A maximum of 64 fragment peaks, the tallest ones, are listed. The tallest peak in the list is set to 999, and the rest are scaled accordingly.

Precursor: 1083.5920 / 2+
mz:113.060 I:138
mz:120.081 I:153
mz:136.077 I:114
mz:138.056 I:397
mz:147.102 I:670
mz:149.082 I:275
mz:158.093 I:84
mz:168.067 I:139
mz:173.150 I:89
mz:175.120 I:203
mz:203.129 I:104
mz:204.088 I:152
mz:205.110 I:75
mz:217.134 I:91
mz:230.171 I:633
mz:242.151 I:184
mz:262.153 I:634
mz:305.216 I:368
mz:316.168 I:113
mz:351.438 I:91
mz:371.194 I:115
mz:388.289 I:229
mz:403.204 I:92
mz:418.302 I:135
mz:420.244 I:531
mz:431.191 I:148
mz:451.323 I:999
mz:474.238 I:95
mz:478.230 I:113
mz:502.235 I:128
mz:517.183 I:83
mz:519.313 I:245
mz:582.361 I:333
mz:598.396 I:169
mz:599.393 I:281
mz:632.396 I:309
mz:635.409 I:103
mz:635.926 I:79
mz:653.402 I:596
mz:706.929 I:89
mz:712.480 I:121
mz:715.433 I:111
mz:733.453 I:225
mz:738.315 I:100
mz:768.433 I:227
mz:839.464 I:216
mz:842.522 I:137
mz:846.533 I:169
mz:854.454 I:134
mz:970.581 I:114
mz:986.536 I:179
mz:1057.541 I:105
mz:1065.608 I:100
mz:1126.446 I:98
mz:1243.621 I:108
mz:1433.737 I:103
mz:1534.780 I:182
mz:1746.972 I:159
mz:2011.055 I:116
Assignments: y1-NH3 = 158.093 | y1 = 175.120 | y2 = 262.153 | intact tag = 305.216 | int. QLE = 371.194 | b1 = 420.244 | y4 = 478.230 | b2 = 519.313 | b3 = 632.396 | b4-H2O = 715.433 | b4 = 733.453 | y6 = 738.315 | b5 = 846.533 | y12 = 1433.737 | y13 = 1534.780
Likeliest peptide: [TMTpro]-DVLTLQLEVLMETDSR (confident)
Modified residues: a TMTpro tag on the N-terminus
Molecular formula: C87[13C]7H161N21[15N]2O32S
Calculated mass: 2165.1574 Da
Precursor error: +5.5 ppm
Protein: Lysosomal alpha-glucosidase (Gaa, P70699)
Position in protein: 163-178
Protein's organism: Mus musculus
Measured neutral mass: 2165.169 Da
Stretches of unproven order: Q6-L10, M11-E12, T13-D14

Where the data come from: The biological material was derived from Mus musculus. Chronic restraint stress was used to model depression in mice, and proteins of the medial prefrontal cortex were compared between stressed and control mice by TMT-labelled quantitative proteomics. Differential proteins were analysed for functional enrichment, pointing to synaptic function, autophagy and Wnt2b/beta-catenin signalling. Recorded for this sample: material: medial prefrontal cortex. Proteins were subjected to digestion with trypsin. The mass spectrometer used for acquisition was Orbitrap Fusion Lumos.